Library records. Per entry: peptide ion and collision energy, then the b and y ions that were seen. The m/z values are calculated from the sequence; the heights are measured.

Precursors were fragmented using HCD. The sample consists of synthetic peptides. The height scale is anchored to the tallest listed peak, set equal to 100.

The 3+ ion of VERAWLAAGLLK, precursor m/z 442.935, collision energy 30
-----
147.113	27 (y1)
187.144	2 (y3^2)
229.118	6 (b2)
251.173	2 (y5^2)
260.197	39 (y2)
321.672	16 (b5^2)
373.281	5 (y3)
378.214	7 (b6^2)
385.219	9 (b3)
430.302	44 (y4)
456.257	14 (b4)
501.340	61 (y5)
549.843	12 (y10^2)
572.377	100 (y6)
614.364	53 (y11^2)
642.336	91 (b5)
685.461	14 (y7)
755.420	35 (b6)
826.457	12 (b7)
954.516	5 (b9)
1067.600	1 (b10)
-----

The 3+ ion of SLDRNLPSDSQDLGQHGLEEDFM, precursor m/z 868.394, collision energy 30
-----
150.058	48 (y1)
201.123	5 (b2)
297.127	32 (y2)
398.719	4 (b7^2)
472.251	4 (b4)
586.294	6 (b5)
664.807	6 (b12^2)
699.378	64 (b6)
721.350	5 (b13^2)
882.419	12 (b16^2)
883.463	11 (b8)
910.930	22 (b17^2)
967.472	21 (b18^2)
998.490	29 (b9)
1031.993	28 (b19^2)
1096.514	19 (b20^2)
1154.028	100 (b21^2)
1162.483	6 (y10)
1213.581	17 (b11)
1227.562	16 (b22^2)
1328.608	20 (b12)
1626.772	5 (b15)
-----

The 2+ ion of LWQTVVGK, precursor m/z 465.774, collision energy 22
-----
147.113	1 (y1)
204.134	9 (y2)
300.171	51 (b2)
303.203	7 (y3)
316.192	1 (y6^2)
402.271	3 (y4)
409.232	16 (y7^2)
428.229	6 (b3)
503.319	20 (y5)
529.277	1 (b4)
628.345	2 (b5)
631.377	100 (y6)
727.414	2 (b6)
784.435	1 (b7)
817.457	20 (y7)
-----